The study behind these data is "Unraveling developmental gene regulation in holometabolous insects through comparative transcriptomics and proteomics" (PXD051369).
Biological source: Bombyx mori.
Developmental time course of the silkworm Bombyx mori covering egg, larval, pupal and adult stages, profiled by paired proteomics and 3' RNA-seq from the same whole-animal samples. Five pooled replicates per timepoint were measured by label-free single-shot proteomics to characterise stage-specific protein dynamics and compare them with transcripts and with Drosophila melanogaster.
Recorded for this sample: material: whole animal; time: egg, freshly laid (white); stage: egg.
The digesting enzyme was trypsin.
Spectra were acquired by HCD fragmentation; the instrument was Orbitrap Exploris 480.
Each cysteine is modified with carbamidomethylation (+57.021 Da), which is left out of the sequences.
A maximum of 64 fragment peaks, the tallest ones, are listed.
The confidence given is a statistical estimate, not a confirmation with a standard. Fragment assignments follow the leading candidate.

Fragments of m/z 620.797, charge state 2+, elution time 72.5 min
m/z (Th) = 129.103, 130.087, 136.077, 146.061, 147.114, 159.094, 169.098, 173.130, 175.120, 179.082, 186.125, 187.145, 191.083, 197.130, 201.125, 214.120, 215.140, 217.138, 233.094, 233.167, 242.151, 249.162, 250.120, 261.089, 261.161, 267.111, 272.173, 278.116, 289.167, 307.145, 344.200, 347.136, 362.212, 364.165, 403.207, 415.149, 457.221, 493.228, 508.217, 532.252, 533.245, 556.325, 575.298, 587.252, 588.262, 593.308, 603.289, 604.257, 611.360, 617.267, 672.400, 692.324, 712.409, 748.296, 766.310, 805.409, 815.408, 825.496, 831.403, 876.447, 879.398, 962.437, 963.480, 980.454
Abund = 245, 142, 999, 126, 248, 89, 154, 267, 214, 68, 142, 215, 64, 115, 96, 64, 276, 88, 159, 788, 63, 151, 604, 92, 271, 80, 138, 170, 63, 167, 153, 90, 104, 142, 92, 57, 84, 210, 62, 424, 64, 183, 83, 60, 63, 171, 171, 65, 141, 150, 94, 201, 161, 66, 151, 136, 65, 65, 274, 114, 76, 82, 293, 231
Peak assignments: 147.114 y1 +K, 307.145 y2 +C, 493.228 y3 +W, 692.324 y5 +AQ, 805.409 y6 +L, 403.207 y6++, 876.447 y7 +A, 963.480 y8 +S, 278.116 b2 +NY, 129.103 y1-H2O, 130.087 y1-NH3, 604.257 y4-NH3, 261.089 b2-NH3, 347.136 b3-H2O, 250.120 a2, 136.077 imm Y, 159.094 imm W
Rank 1: NYSALAQWCK (confident, 99%)
Modifications: only the fixed ones
Cleavages seen: 7 of 9
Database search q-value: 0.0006
Protein match: Trifunctional purine biosynthetic protein adenosine-3 (A0A8R1WJ54)
Organism: Bombyx mori